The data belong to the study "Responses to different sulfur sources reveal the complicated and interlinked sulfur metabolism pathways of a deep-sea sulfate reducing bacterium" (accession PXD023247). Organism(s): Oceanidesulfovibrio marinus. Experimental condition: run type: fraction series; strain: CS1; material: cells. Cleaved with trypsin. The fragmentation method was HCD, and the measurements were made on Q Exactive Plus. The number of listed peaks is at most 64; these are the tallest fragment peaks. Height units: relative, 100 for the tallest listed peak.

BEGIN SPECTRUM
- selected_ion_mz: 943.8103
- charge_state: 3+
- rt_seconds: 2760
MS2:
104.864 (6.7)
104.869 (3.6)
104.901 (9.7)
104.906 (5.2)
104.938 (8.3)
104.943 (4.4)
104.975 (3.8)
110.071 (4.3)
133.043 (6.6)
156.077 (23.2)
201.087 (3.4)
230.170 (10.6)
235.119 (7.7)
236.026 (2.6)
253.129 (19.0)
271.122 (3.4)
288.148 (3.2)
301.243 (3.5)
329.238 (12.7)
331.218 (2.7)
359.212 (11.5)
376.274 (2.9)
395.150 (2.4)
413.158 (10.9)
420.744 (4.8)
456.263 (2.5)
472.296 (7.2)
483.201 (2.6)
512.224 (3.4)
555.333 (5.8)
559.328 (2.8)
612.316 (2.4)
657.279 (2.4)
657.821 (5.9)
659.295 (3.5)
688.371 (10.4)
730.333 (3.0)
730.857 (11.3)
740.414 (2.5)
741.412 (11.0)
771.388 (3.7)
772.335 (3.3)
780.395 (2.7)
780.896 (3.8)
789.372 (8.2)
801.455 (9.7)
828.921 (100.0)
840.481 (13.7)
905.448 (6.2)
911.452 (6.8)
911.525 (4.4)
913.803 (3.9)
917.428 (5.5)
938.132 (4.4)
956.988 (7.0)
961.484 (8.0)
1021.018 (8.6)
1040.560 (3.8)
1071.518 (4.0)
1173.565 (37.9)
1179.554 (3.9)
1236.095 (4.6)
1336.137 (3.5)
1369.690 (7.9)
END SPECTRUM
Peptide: (+229.16)-ELSEIC(+57.02)PDMRPLLEQPPYC(+57.02)RP
Certainty: 90%
Elemental formula: C120[13C]4H198N31[15N]O37S3
Calculated monoisotopic mass: 2828.3862 Da
Intensity explained: 53%
Bond coverage: 10 of 20
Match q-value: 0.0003
Residues whose order the peaks leave open: P7-D8, M9-R10, P11-E14, P16-P21
Peak labels: 133.043 Imm-C(cam); 230.170 whole tag; 288.148 internal-MR; 331.218 a1; 359.212 b1; 472.296 b2; 559.328 b3; 688.371 b4; 730.857 b10++; 789.372 y6; 801.455 b5; 828.921 y13++; 917.428 y7; 938.132 precursor-NH3+++; 956.988 b14++; 961.484 b6; 1021.018 b15++; 1071.518 y17++; 1173.565 b8; 1179.554 y19++; 1236.095 y20++; 1369.690 y11